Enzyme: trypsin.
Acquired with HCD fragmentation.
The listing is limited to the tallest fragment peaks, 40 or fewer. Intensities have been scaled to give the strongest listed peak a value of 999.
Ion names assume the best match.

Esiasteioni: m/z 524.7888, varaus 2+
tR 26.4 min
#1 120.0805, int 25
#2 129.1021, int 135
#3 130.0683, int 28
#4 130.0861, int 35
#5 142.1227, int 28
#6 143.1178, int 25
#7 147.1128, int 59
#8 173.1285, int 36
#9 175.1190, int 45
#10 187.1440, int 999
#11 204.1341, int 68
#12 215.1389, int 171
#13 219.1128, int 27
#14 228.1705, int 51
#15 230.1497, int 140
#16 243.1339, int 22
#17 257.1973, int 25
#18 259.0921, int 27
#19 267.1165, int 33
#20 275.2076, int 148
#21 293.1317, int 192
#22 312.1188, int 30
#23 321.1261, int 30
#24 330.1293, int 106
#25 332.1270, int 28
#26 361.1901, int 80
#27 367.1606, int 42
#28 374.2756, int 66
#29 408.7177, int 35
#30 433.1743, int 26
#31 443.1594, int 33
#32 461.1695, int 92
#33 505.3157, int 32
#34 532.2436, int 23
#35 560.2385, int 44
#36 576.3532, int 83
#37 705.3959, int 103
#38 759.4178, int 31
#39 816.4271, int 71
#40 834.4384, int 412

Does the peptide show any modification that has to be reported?
No, nothing to report.

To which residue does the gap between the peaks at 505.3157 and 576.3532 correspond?
Peak-to-peak difference 71.0375; matches alanine (A), residue mass 71.0371.

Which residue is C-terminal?
Lysine (K)

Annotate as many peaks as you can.
147.1128 y1, 275.2076 y2, 374.2756 y3, 505.3157 y4, 576.3532 y5, 705.3959 y6, 834.4384 y7, 215.1389 b2, 129.1021 y1-H2O, 130.0861 y1-NH3, 257.1973 y2-H2O, 816.4271 y7-H2O, 408.7177 y7-H2O(2+), 187.1440 a2, 228.1705 int. VK, 243.1339 int. IE, 259.0921 int. EE, 312.1188 int. EEA-H2O, 330.1293 int. EEA, 332.1270 int. EAM, 461.1695 int. EEAM

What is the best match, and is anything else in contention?
TIEEAMVKK, probability 0.99

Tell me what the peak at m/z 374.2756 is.
m/z 374.2756 = y3; the last 3 residues (VKK), charge 1+.

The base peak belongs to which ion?
The ion a2 gives the peak at m/z 187.1440; it corresponds to the first 2 residues (TI), charge 1+, minus CO.

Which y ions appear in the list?
y1, y2, y3, y4, y5, y6 and y7.

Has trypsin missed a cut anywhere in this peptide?
The peptide has 1, after K8.